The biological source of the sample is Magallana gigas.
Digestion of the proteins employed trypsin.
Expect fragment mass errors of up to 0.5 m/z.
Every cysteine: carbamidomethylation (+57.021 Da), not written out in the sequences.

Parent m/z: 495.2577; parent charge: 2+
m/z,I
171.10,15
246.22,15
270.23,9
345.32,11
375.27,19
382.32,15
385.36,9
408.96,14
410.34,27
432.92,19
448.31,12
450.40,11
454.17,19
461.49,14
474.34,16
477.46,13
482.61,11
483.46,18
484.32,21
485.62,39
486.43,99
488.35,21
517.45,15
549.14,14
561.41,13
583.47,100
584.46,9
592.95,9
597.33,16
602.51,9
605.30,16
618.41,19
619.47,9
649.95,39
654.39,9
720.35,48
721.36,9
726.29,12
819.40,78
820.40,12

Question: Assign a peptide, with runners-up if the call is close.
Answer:
* VAVDMEGIR: 0.99

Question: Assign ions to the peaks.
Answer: 171.10 b2, 270.23 b3 or y2-H2O, 345.32 y3, 410.34 y7++, 474.34 y4, 486.43 precursor-H2O++, 605.30 y5, 720.35 y6, 721.36 y6 13C, 819.40 y7, 820.40 y7 13C

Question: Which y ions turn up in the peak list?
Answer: y3, y4, y5, y6 and y7.